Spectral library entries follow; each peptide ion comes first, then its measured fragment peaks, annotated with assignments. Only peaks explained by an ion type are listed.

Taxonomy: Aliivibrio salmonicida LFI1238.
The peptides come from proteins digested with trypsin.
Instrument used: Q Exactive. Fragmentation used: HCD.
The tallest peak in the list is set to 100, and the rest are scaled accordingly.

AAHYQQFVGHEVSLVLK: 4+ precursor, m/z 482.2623
136.076	75 imm. Y
147.113	86 y1
167.093	22 GH-28 internal
173.129	13 SL-28 internal
181.108	12 AH-28 internal
195.088	47 GH internal
201.123	18 SL internal
209.103	55 AH internal
242.186	20 y2-18
260.197	79 y2
262.130	25 b3-18
267.109	12 HE internal
273.135	12 HY-28 internal
280.141	100 b3
286.135	38 b5^2+
294.156	19 VGH internal
300.192	15 VSL internal
301.130	22 HY internal
324.130	30 GHE internal
359.265	23 y3
372.167	12 AHY internal
415.209	15 a4
423.199	22 VGHE internal
429.189	13 HYQ internal
443.204	26 b4
462.779	46 y8^2+
491.291	75 y9^2+
500.225	13 AHYQ internal
540.825	37 y10^2+
559.381	25 y5
571.263	57 b5
614.361	15 y11^2+
658.450	26 y6
669.874	11 y12-17^2+
670.380	13 y12-17^2+ M+1
699.321	29 b6
787.492	46 y7
981.573	18 y9
How sure: almost certain, 98%

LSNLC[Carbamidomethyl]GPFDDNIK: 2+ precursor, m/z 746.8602
120.081	51 imm. F
129.102	100 y1-18
130.086	33 y1-17
133.043	13 imm. C(cam)
147.113	43 y1
173.128	14 a2
183.113	28 b2-18
201.123	17 b2
297.155	16 b3-18
315.166	38 b3
343.161	10 DNI internal
374.239	8 y3
400.255	9 a4
428.249	8 b4
489.267	9 y4
848.414	14 y7
905.437	30 y8
1065.465	20 y9
How sure: almost certain, 99%

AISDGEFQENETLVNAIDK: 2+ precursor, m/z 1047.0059
147.113	26 y1
157.133	69 a2
185.128	37 b2
186.087	13 NA internal
187.071	29 GE internal
203.066	16 SD internal
214.118	8 VN internal
244.093	10 EN internal
244.129	9 y2-18
258.108	26 QE internal
259.108	9 EF-18 internal
260.088	27 SDG internal
262.139	84 y2
272.160	11 b3
276.134	26 FQ internal
277.117	8 EF internal
285.156	14 VNA internal
299.171	12 NAI internal
302.098	24 DGE internal
334.139	16 GEF internal
355.125	9 ENE-18 internal
369.176	7 b4-18
373.135	8 ENE internal
375.223	40 y3
387.187	7 b4
389.130	30 SDGE internal
398.239	9 LVNA internal
405.176	13 EFQ internal
414.198	9 NAID internal
446.261	43 y4
449.166	8 DGEF internal
543.277	15 y5-17
545.256	9 a6
555.241	11 b6-18
560.304	100 y5
573.252	12 b6
659.372	57 y6
772.455	29 y7
873.503	41 y8
1002.546	21 y9
1116.590	41 y10
1227.624	11 y11-18
1228.620	11 y11-18 M+1
1245.633	45 y11
1356.669	23 y12-17
1373.692	23 y12
1520.759	30 y13
How sure: almost certain, 99%